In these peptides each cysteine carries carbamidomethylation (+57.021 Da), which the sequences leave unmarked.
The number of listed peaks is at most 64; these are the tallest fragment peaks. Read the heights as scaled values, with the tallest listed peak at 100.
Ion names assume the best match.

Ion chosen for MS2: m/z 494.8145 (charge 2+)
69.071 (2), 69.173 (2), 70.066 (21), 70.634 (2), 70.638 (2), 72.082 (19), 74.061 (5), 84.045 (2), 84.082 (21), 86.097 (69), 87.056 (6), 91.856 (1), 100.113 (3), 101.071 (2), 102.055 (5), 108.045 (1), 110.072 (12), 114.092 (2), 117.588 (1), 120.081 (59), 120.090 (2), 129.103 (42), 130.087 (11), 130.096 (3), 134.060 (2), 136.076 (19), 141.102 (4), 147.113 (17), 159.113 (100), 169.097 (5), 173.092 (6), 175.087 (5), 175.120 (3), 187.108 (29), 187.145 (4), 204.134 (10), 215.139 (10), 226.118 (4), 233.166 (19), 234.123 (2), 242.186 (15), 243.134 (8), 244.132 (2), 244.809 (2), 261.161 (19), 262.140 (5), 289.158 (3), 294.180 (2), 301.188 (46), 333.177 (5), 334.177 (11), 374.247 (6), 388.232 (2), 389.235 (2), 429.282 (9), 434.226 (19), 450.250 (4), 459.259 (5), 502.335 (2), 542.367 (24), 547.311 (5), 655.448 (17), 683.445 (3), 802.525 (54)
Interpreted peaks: 147.11 -> y(1); 204.13 -> y(2); 301.19 -> y(3); 429.28 -> y(4); 542.37 -> y(5); 655.45 -> y(6); 802.53 -> y(7); 187.11 -> b(2); 334.18 -> b(3); 129.10 -> y(1)-H2O; 130.09 -> y(1)-NH3; 169.10 -> b(2)-H2O; 159.11 -> a(2); 233.17 -> internal FL-CO; 242.19 -> internal LK; 261.16 -> internal FL; 374.25 -> internal FLL; 70.07 -> Imm-P; 72.08 -> Imm-V; 84.08 -> Imm-K-NH3; 86.10 -> Imm-L/I; 120.08 -> Imm-F
First choice: SVFLLKPGK
Confidence: near certain
Modifications: none
Formula: C48H81N11O11
Theoretical neutral mass: 987.6117 Da
Order taken from the database: S1-V2

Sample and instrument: The sample analysed here came from Flavobacterium johnsoniae. Conditions of this sample: strain: CJ1827 (streptomycin-resistant derivative of ATCC 17061); material: cell lysate; medium: Casitone Yeast Extract (CYE); extract: anti-GFP co-immunoprecipitation after DSSO cross-linking. Proteolysis: trypsin. Tandem mass spectra were obtained on Q Exactive Plus. Where isotope peaks gave a fragment's charge, it was converted to its singly charged m/z.